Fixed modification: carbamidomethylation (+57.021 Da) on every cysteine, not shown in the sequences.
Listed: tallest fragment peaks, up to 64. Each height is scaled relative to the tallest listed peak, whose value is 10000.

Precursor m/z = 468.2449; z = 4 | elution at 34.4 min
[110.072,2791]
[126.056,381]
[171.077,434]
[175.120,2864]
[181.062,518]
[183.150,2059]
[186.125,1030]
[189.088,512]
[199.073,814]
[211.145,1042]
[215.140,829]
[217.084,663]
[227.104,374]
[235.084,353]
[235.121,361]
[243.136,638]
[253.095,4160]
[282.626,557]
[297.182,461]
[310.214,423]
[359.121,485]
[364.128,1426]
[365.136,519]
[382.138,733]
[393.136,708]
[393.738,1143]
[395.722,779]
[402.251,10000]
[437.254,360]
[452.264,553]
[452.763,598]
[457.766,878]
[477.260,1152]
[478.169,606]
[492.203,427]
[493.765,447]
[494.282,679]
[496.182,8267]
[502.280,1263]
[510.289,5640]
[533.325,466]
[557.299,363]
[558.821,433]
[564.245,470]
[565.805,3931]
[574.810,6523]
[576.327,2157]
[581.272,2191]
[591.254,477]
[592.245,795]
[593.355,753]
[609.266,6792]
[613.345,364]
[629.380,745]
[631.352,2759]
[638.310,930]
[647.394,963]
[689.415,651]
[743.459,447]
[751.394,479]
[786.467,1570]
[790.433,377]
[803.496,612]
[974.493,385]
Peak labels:
| m/z | ion |
|---|---|
| 175.12 | y1 |
| 494.28 | y3 |
| 593.36 | y4 |
| 297.18 | y4^2 |
| 803.50 | y6 |
| 402.25 | y6^2 |
| 510.29 | y8^2 |
| 574.81 | y9^2 |
| 631.35 | y10^2 |
| 253.10 | b2 |
| 382.14 | b3 |
| 496.18 | b4 |
| 609.27 | b5 |
| 477.26 | y3-17 |
| 576.33 | y4-17 |
| 689.42 | y5-17 |
| 786.47 | y6-17 |
| 393.74 | y6-17^2 |
| 457.77 | y7-18^2 |
| 565.81 | y9-18^2 |
| 235.08 | b2-18 |
| 364.13 | b3-18 |
| 478.17 | b4-18 |
| 591.25 | b5-18 |
| 592.25 | b5-17 |
| 581.27 | a5 |
| 183.15 | int PI-28 |
| 189.09 | int ES-28 |
| 199.07 | int ES-18 |
| 211.15 | int PI |
| 215.14 | int LE-28 |
| 217.08 | int ES |
| 227.10 | int EP |
| 243.14 | int LE |
| 310.21 | int PIV |
| 359.12 | int DEN |
| 629.38 | int PIVYR |
| 110.07 | imm. H |
Possible sequences:
1. HDENILESEPIVYRR 99%
Modifications: none
Molecular formula: C81H128N24O27
Precursor error: +6.6 ppm
Explained intensity: 84%
Bond coverage: 10 of 14
Source protein: Enhancer of mRNA-decapping protein 3 (EDC3, Q96F86)
Taxon: Homo sapiens
Neutral mass: 1868.950 Da
Residues whose order the peaks leave open: H1-D2, S8-E9, P10-I11, Y13-R14

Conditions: The sample is from Homo sapiens. Digestion: trypsin. Fragmentation: HCD.